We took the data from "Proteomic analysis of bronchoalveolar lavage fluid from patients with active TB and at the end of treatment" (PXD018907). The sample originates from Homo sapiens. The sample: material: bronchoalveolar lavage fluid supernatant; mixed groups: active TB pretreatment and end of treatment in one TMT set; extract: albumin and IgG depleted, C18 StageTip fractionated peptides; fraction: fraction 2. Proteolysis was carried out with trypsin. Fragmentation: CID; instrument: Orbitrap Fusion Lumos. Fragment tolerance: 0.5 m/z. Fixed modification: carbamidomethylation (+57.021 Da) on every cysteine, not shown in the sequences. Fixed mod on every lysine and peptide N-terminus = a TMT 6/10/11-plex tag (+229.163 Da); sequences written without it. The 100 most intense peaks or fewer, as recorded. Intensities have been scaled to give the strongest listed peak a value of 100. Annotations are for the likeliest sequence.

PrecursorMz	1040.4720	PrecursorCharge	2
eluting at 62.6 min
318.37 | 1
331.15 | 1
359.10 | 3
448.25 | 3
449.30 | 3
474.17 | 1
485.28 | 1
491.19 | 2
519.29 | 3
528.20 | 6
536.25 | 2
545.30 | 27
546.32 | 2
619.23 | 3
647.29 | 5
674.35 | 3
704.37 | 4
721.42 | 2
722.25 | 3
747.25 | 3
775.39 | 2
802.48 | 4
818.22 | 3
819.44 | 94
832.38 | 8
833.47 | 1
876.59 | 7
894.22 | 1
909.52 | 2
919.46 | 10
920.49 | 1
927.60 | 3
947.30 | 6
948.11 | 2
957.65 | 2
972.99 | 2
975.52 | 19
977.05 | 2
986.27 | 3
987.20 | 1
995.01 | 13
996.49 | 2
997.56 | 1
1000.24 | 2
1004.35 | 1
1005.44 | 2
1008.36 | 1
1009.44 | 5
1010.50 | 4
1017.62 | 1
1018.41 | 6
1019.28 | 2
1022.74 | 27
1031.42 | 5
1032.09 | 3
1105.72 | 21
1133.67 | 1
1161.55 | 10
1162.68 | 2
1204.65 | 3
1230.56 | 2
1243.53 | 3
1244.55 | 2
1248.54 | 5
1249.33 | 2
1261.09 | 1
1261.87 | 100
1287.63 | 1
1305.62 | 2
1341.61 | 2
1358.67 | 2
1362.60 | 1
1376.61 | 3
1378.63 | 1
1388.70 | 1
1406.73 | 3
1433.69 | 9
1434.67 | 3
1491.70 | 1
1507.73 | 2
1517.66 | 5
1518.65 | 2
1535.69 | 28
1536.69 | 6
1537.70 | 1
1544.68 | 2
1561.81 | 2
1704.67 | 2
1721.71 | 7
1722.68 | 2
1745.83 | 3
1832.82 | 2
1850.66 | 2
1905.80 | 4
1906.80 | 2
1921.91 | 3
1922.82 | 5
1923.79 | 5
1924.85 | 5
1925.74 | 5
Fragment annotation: 359.10 -> b1, 448.25 -> y3, 519.29 -> b2, 528.20 -> y4-NH3, 545.30 -> y4, 546.32 -> y4 isotope, 647.29 -> b3, 674.35 -> y5, 704.37 -> b4, 775.39 -> y6, 802.48 -> b5-NH3, 819.44 -> b5, 832.38 -> y7, 833.47 -> y7 isotope, 919.46 -> y8, 920.49 -> y8 isotope, 975.52 -> b7, 1105.72 -> y9, 1161.55 -> b8, 1162.68 -> b8 isotope, 1204.65 -> y10, 1230.56 -> b9-H2O, 1243.53 -> y11-H2O, 1248.54 -> b9, 1261.87 -> y11, 1287.63 -> b10-H2O, 1305.62 -> b10, 1358.67 -> y12-H2O, 1376.61 -> y12, 1406.73 -> b11, 1433.69 -> y13, 1434.67 -> y13 isotope, 1507.73 -> a12, 1517.66 -> b12-H2O, 1535.69 -> b12, 1536.69 -> b12 isotope, 1561.81 -> y14, 1721.71 -> y15, 1722.68 -> y15 isotope, 1745.83 -> b14, 1905.80 -> b15, 1906.80 -> b15 isotope
Candidate sequences:
#1 ECQGN[Deamidated]GVWSGTEPICR | 99%
Formula: C83[13C]4H135N24[15N]O30S2
Calculated mass: 2078.9353 Da
Precursor error: -2.8 ppm
Share of listed intensity explained: 71%
Cleavages seen: 15 of 15
Protein match: Complement C2 (C2, P06681)
Protein positions: 190-205
Organism: Homo sapiens